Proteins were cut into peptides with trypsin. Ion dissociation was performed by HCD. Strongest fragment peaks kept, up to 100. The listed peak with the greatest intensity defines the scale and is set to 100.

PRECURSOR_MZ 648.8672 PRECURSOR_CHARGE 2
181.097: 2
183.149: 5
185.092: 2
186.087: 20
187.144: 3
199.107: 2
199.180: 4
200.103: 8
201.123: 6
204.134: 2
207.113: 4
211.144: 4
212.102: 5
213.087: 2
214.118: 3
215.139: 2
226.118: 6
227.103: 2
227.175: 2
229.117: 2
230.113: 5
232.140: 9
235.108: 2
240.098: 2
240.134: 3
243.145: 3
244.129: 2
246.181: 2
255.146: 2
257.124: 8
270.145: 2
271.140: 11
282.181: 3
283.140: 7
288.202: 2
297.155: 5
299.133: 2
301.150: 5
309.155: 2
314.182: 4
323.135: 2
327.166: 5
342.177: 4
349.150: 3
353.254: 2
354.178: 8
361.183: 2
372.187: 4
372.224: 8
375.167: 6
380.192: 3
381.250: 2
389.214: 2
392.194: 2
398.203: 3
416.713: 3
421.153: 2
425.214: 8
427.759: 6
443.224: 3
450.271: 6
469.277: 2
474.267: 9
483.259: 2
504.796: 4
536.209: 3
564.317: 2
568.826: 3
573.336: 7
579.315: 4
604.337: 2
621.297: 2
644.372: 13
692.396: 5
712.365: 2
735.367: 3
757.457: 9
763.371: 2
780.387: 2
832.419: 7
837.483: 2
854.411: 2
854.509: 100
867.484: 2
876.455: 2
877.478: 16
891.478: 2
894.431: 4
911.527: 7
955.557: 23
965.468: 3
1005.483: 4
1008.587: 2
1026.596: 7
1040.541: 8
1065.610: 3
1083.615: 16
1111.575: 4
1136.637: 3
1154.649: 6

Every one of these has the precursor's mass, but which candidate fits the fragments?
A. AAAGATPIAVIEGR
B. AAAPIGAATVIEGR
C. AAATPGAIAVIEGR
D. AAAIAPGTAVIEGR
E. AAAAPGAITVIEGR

A, sequence AAAGATPIAVIEGR. Matched b and y ions: 16 for A, 8 for B, 10 for C, 9 for D and 8 for E.

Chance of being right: 99%
Peak assignments: {"181.10": "internal TP-H2O", "183.15": "internal PI-CO", "199.11": "internal TP", "200.10": "internal AAG", "211.14": "internal PI", "212.10": "internal GAT-H2O", "214.12": "b3", "230.11": "internal GAT", "232.14": "y2", "243.15": "a4", "270.15": "internal ATP", "271.14": "b4", "282.18": "internal PIA", "301.15": "internal AGAT", "314.18": "a5", "327.17": "internal GATP", "342.18": "b5", "361.18": "y3", "381.25": "internal PIAV", "425.21": "b6-H2O", "427.76": "y8++", "443.22": "b6", "469.28": "y9-H2O++", "474.27": "y4", "504.80": "y10-H2O++", "568.83": "y12-H2O++", "573.34": "y5", "604.34": "y13-H2O++", "644.37": "y6", "757.46": "y7", "837.48": "y8-NH3", "854.51": "y8", "955.56": "y9", "1008.59": "y10-H2O", "1026.60": "y10", "1083.62": "y11", "1136.64": "y12-H2O", "1154.65": "y12"}
Looks chimeric with: ANAYGQLEGFVK, 2+, precursor 648.83. Ions: b2 186.09, y2 246.18, b3 257.12, y4 450.27, y5 579.32, y6 692.40, y8 877.48, y9 1040.54, y10 1111.58